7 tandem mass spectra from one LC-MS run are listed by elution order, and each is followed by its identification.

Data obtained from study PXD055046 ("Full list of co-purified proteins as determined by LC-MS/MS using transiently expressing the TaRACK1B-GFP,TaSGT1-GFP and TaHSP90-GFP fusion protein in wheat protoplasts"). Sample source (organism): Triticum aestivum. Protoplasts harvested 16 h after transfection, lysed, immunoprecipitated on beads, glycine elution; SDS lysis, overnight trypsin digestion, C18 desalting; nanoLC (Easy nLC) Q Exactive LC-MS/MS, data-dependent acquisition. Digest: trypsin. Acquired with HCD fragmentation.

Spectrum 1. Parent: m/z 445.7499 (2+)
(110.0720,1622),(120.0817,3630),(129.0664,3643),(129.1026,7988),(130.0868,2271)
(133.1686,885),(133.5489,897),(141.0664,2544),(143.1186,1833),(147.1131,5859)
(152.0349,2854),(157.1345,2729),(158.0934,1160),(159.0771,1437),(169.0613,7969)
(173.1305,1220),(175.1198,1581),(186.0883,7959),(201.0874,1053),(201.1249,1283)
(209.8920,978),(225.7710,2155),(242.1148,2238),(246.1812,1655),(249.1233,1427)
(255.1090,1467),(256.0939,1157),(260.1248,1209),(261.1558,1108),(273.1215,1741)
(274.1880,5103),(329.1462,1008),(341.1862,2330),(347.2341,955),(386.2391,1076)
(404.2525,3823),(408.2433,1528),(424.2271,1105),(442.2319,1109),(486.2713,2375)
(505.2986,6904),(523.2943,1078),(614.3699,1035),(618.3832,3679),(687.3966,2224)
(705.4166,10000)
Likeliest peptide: GQSLTGTVK
Posterior probability: 0.99
Lower-ranked matches: n/a
Elemental formula: C37H67N11O14
Calculated mass: 889.4869 Da
Precursor error: -1.8 ppm
Bond coverage: 7 of 8
Precursor neutral mass: 889.485 Da
Assignments: y7+ 705.4166, y1-H2O+ 129.1026, b2-NH3+ 169.0613, b2+ 186.0883, y5+ 505.2986, y1+ 147.1131, y4+ 404.2525, y6+ 618.3832, TG-H2O internal 141.0664, y1-NH3+ 130.0868, TGT-H2O internal 242.1148, b3+ 273.1215, y2+ 246.1812, b3-H2O+ 255.1090, TG internal 159.0771, SL internal 201.1249, SL-CO internal 173.1305, TGT internal 260.1248, a2+ 158.0934, b3-NH3+ 256.0939, y4-H2O+ 386.2391, y3+ 347.2341

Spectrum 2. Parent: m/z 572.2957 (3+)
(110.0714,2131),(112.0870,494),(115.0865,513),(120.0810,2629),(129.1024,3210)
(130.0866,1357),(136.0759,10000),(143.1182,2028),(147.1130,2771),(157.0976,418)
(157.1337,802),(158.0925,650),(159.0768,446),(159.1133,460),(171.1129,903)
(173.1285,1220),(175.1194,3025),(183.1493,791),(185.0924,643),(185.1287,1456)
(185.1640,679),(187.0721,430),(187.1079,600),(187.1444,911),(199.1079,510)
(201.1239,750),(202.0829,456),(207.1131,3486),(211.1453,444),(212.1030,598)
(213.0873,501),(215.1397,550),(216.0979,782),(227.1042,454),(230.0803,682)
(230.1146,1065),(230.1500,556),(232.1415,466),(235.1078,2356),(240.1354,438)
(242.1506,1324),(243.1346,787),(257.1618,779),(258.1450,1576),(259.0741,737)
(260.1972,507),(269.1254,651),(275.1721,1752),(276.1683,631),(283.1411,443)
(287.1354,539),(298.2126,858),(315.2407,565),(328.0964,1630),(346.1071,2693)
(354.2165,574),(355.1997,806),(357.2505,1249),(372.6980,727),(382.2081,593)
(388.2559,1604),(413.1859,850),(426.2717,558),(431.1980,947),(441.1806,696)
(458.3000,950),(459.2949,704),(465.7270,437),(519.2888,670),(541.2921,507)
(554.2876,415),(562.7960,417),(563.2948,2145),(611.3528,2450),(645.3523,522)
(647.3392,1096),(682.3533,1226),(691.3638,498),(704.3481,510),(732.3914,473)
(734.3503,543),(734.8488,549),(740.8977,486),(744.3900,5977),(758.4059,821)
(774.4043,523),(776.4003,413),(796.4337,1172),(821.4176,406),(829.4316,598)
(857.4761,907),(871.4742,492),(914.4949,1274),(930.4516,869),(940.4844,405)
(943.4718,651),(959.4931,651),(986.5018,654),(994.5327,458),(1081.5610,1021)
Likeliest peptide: YAVNSVSHVNADTPLK
Posterior probability: 0.99
Lower-ranked matches: n/a
Elemental formula: C75H119N21O25
Calculated mass: 1713.8686 Da
Precursor error: -1.9 ppm
Bond coverage: 10 of 15
Precursor neutral mass: 1713.865 Da
Assignments: immonium Y 136.0759, a2+ 207.1131, y1-H2O+ 129.1024, y1+ 147.1130, b2+ 235.1078, immonium H 110.0714, y1-NH3+ 130.0866, y3+ 357.2505, y13-H2O++ 682.3533, y10+ 1081.5610, y4+ 458.3000, b4-NH3+ 431.1980, y8+ 857.4761, y7+ 758.4059, y10++ 541.2921, y2+ 260.1972, y13++ 691.3638, y14++ 740.8977, y9+ 994.5327
Probably mixed in: QTGIPLEETR, 2+, precursor 572.30. Ions: y1+ 175.1194, b2+ 230.1146, y2+ 276.1683, b3+ 287.1354, y5+ 647.3392, y6+ 744.3900, y8+ 914.4949

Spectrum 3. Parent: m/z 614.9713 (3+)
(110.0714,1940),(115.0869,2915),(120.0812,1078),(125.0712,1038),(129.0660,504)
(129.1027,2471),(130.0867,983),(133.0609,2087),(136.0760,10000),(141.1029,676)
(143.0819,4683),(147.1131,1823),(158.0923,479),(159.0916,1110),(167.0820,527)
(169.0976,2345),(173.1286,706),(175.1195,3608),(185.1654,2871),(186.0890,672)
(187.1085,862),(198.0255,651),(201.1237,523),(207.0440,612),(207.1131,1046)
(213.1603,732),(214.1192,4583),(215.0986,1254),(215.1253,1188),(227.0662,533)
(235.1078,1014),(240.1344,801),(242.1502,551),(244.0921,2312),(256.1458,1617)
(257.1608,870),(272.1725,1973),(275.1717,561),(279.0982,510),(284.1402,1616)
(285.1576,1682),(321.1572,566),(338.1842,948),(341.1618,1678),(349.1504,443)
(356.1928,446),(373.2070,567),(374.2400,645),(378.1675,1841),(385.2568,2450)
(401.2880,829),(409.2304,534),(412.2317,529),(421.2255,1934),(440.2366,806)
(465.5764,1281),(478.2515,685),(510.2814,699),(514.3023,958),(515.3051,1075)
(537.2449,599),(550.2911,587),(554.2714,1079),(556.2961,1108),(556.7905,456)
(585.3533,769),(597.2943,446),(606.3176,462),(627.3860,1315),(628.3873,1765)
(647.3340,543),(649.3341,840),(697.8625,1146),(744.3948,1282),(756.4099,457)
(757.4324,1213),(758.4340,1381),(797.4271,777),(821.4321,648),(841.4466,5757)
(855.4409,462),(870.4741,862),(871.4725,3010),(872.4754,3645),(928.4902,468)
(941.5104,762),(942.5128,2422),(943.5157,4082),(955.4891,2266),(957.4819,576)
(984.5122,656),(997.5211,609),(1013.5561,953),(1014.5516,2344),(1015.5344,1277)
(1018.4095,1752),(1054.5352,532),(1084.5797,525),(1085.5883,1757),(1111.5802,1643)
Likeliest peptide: VDYAPWGVNPPHTHPR
Posterior probability: 0.99
Lower-ranked matches: n/a
Elemental formula: C85H119N25O22
Calculated mass: 1841.8962 Da
Precursor error: -2.2 ppm
Bond coverage: 12 of 15
Precursor neutral mass: 1841.892 Da
Assignments: immonium Y 136.0760, y7+ 841.4466, y1+ 175.1195, y8+ 955.4891, y2+ 272.1725, immonium H 110.0714, y7++ 421.2255, b3+ 378.1675, PWG internal 341.1618, y10+ 1111.5802, y6+ 744.3948, y12++ 697.8625, immonium W 159.0916, y10++ 556.2961, PWGVN internal 554.2714, a2+ 187.1085, y11++ 649.3341, y4+ 510.2814, y8++ 478.2515, y5+ 647.3340, y3+ 409.2304, y1-NH3+ 158.0923

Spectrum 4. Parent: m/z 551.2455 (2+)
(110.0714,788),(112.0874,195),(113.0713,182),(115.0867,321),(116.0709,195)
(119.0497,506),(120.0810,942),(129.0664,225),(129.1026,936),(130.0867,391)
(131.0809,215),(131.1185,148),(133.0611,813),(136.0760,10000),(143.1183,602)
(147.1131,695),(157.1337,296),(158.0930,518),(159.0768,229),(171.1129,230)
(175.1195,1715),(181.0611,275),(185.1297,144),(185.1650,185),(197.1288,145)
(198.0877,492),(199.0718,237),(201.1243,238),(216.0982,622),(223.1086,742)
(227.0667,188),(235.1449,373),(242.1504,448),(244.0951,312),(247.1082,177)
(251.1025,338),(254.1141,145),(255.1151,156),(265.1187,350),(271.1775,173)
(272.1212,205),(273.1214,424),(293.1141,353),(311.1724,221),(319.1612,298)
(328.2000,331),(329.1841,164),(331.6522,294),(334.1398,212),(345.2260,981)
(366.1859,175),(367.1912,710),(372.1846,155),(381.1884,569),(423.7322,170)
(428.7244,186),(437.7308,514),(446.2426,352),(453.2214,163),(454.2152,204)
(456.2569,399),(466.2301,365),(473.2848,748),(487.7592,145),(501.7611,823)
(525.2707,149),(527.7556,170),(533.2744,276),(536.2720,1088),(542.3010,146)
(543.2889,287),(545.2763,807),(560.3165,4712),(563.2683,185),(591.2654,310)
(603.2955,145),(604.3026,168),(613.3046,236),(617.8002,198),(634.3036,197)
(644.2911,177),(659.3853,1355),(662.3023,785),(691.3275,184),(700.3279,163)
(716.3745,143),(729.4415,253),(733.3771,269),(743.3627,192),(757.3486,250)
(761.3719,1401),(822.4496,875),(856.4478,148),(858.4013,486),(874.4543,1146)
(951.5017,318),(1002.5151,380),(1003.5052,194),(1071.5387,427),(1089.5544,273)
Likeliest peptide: DQTGSFFGDK
Posterior probability: 0.90
Lower-ranked matches: n/a
Elemental formula: C48H68N12O18
Calculated mass: 1100.4775 Da
Precursor error: -0.9 ppm
Bond coverage: 7 of 9
Precursor neutral mass: 1100.476 Da
Assignments: immonium F 120.0810, y1-H2O+ 129.1026, y1+ 147.1131, a2+ 216.0982, y8+ 858.4013, y1-NH3+ 130.0867, y4+ 466.2301, b2+ 244.0951, y3+ 319.1612, y7+ 757.3486, y5+ 613.3046, b2-NH3+ 227.0667, y6+ 700.3279

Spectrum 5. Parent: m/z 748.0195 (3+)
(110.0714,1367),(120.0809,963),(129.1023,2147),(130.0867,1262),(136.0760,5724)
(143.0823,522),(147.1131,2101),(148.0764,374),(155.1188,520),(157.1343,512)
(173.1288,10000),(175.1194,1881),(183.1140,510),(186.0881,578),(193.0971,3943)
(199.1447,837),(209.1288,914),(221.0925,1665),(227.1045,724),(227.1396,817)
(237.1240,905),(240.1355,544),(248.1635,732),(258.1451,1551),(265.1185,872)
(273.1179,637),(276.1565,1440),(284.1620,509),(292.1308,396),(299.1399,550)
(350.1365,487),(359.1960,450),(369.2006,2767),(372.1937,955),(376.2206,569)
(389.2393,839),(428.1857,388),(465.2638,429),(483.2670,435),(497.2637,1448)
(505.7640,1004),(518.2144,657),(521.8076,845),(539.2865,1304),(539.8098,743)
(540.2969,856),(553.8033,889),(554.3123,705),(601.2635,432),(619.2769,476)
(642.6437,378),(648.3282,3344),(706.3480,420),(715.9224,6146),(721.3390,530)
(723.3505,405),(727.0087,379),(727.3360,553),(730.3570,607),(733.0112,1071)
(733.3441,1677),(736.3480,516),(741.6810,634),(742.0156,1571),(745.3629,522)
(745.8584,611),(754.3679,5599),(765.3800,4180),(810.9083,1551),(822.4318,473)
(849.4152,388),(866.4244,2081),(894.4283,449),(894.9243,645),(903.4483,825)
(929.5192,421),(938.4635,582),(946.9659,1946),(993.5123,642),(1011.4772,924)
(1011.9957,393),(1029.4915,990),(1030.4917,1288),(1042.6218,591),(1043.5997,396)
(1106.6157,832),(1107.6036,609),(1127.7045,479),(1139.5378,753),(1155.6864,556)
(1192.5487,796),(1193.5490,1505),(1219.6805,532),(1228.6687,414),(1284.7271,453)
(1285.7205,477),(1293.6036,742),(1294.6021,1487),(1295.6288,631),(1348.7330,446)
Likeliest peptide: GYESGQLPDGLDEQIRDHGR
Posterior probability: 0.90
Lower-ranked matches: n/a
Elemental formula: C93H144N30O35
Calculated mass: 2241.0410 Da
Precursor error: -1.9 ppm
Bond coverage: 9 of 19
Precursor neutral mass: 2241.037 Da
Assignments: immonium Y 136.0760, y13++ 754.3679, a2+ 193.0971, y11++ 648.3282, y3+ 369.2006, y15-NH3++ 866.4244, y17++ 946.9659, y1+ 175.1194, b2+ 221.0925, parent-H2O+++ 742.0156, y14++ 810.9083, immonium H 110.0714, y8++ 505.7640, y18++ 1011.4772, y16++ 903.4483, SGQ internal 273.1179, y13-NH3++ 745.8584, y13-H2O++ 745.3629, b3+ 350.1365

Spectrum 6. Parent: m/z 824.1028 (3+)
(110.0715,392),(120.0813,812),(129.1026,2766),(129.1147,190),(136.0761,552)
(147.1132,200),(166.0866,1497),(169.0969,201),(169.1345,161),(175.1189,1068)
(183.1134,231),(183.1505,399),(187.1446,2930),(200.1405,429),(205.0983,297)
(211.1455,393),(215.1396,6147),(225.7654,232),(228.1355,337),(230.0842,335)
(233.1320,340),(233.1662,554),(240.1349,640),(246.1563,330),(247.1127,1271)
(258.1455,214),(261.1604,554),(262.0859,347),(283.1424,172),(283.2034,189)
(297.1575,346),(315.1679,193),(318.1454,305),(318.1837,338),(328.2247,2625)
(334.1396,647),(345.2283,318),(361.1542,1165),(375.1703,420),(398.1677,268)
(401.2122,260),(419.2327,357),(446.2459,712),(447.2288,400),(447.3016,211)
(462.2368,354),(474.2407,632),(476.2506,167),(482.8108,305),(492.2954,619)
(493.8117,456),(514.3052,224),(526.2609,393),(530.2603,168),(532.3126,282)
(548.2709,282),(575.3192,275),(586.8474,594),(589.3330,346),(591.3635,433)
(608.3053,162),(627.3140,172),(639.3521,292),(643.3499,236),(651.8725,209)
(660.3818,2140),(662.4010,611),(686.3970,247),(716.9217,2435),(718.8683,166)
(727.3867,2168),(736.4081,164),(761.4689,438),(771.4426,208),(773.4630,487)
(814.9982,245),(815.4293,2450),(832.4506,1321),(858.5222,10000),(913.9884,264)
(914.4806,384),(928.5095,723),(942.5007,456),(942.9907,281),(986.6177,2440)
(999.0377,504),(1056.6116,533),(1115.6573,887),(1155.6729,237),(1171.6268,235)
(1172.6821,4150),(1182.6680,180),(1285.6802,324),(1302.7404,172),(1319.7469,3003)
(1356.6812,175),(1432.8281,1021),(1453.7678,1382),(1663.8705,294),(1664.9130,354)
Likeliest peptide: VM(ox)NILGYPLPANDKIPEITEAR
Posterior probability: 0.99
Lower-ranked matches: n/a
Elemental formula: C110H180N28O34S
Calculated mass: 2469.2937 Da
Precursor error: -2.9 ppm
Bond coverage: 16 of 21
Precursor neutral mass: 2469.287 Da
Assignments: y7+ 815.4293, y13++ 727.3867, y13+ 1453.7678, y15++ 832.4506, b2+ 247.1127, b3+ 361.1542, y1+ 175.1189, y8+ 928.5095, a4+ 446.2459, b4+ 474.2407, immonium Y 136.0761, y9+ 1056.6116, y18++ 999.0377, y17++ 942.5007, M(ox)NI internal 375.1703, PANDK internal 526.2609, y5+ 589.3330, b3-CH4SO+ 297.1575, y2+ 246.1563, y11+ 1285.6802, GYP internal 318.1454, PANDKI internal 639.3521, PAND internal 398.1677, y16++ 913.9884, y11++ 643.3499, y10+ 1171.6268, b2-CH4SO+ 183.1134, immonium R 129.1147, b6-NH3+ 627.3140, PAN internal 283.1424, y4+ 476.2506, y13-NH3++ 718.8683, PLPAND internal 608.3053

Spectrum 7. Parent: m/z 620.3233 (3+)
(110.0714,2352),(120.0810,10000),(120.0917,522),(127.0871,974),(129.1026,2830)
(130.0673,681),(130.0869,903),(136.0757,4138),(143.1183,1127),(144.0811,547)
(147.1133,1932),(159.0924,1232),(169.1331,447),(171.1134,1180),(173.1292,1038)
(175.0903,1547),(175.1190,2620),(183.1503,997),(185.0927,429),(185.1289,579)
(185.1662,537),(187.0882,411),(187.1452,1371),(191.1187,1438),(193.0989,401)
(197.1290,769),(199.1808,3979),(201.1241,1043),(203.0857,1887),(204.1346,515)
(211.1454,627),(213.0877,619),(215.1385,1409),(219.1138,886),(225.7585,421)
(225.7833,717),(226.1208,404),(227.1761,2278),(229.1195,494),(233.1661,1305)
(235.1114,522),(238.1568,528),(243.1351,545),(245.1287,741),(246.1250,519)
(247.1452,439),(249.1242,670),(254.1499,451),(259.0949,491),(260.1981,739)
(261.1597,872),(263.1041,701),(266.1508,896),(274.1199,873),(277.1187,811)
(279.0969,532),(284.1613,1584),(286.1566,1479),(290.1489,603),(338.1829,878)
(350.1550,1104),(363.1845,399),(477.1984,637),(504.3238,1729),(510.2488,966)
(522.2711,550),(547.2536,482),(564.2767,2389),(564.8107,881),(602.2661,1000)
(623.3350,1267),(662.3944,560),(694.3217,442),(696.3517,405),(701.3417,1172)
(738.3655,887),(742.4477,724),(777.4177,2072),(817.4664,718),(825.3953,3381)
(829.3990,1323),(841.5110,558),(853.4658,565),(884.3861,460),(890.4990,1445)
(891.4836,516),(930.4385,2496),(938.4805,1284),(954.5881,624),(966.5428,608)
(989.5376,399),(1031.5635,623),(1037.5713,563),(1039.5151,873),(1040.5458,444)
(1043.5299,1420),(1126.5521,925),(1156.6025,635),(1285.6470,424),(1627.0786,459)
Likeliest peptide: LLAFEELLTQHPEYR
Posterior probability: 0.90
Lower-ranked matches: n/a
Elemental formula: C86H131N21O25
Calculated mass: 1857.9625 Da
Precursor error: -7.8 ppm
Bond coverage: 10 of 14
Precursor neutral mass: 1857.948 Da
Assignments: immonium F 120.0810, immonium Y 136.0757, a2+ 199.1808, y1+ 175.1190, y7+ 930.4385, y4+ 564.2767, immonium H 110.0714, b2+ 227.1761, y8+ 1043.5299, y6+ 829.3990, y5+ 701.3417, y2+ 338.1829, AFEE internal 477.1984, y9+ 1156.6025, y8++ 522.2711, y4-NH3+ 547.2536, y10+ 1285.6470